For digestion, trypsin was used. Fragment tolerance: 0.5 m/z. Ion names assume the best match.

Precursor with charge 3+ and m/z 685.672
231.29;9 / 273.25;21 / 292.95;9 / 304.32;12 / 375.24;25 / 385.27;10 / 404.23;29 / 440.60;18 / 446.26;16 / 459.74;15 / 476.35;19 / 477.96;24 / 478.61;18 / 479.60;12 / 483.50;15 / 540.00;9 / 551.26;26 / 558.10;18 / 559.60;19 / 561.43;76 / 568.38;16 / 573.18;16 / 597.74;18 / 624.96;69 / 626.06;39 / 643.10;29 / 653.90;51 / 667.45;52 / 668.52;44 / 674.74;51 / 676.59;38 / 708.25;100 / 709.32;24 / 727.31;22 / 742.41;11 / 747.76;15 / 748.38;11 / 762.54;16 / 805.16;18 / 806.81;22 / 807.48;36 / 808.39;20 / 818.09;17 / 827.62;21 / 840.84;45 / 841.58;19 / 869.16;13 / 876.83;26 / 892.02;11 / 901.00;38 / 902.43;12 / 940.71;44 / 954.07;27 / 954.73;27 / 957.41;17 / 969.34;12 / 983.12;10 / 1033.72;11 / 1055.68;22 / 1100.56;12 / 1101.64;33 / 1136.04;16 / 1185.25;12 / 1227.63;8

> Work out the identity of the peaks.
304.32 [y2 +ER]; 375.24 [y3 +A]; 446.26 [y4 +A]; 561.43 [y5 +D]; 708.25 [y6 +M(+15.99)]; 807.48 [y7 +V]; 404.23 [y7++]; 957.41 [y16++]; 476.35 [b5]; 841.58 [b8 +IHD]; 624.96 [b11++ +IFF]; 674.74 [b12++ +V]; 840.84 [b15++ +M(+15.99)DA]; 876.83 [b16++ +A]; 477.96 [b9++ or y8++]; 551.26 [y9++ or b10++]; 954.73 [b9 or y8]; 1101.64 [y9 or b10]; 709.32 [y6 isotope]; 808.39 [y7 isotope]

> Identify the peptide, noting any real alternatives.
{"AALYGIHDIFFVM(+15.99)DAAER": "99%"}

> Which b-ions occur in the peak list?
b5, b8, b11, b12, b15 and b16.